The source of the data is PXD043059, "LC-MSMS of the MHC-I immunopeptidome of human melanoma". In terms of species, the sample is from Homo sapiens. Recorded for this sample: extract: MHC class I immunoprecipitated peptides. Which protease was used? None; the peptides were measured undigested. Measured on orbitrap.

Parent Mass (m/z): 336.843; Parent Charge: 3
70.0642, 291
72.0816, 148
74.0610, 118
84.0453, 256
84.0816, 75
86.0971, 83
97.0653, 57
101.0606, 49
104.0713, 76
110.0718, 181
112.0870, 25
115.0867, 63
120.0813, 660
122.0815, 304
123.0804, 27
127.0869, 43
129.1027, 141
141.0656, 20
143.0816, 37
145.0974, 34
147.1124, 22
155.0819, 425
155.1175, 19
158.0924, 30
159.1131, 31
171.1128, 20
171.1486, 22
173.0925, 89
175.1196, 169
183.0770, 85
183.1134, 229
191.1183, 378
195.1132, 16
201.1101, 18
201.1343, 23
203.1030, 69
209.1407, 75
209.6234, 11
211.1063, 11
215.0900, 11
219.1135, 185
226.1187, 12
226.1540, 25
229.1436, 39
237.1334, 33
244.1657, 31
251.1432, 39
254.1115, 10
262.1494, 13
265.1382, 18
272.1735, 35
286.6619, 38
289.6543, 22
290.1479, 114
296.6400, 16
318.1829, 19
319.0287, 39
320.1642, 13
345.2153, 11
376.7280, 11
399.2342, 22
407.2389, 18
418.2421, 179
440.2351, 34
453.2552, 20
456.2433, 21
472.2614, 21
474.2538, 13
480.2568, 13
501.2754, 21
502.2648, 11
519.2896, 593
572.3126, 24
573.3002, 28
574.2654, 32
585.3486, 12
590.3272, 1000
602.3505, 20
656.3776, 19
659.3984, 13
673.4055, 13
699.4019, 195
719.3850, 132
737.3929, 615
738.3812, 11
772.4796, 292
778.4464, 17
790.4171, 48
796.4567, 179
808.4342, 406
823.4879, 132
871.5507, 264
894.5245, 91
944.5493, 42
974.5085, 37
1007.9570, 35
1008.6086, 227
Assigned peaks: 175.1196 = y1; 290.1479 = y2; 418.2421 = y3; 209.6234 = y3++; 519.2896 = y4; 590.3272 = y5; 737.3929 = y6; 808.4342 = y7; 440.2351 = y8++; 719.3850 = b7; 158.0924 = y1-NH3; 201.1101 = y3-NH3++; 501.2754 = y4-H2O; 502.2648 = y4-NH3; 251.1432 = y4-H2O++; 572.3126 = y5-H2O; 573.3002 = y5-NH3; 286.6619 = y5-H2O++; 790.4171 = y7-H2O; 183.0770 = b2-H2O; 254.1115 = b3-H2O; 173.0925 = a2; 115.0867 = int. AA-CO; 143.0816 = int. AA; 191.1183 = int. AF-CO; 219.1135 = int. AF; 320.1642 = int. FAT; 74.0610 = imm. T; 84.0453 = imm. E-H2O; 84.0816 = imm. K-NH3; 112.0870 = imm. R-NH3; 120.0813 = imm. F
Peptide: EAAFATKDR
Confidence: near certain, 99%
Competing matches: none
PTMs: none | Cleavages seen: 8 of 8 | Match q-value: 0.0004 | Protein: Myc-associated zinc finger protein (MAZ, P56270) | Protein positions: 372-380 | Organism: Homo sapiens | Residues the ladder does not order: none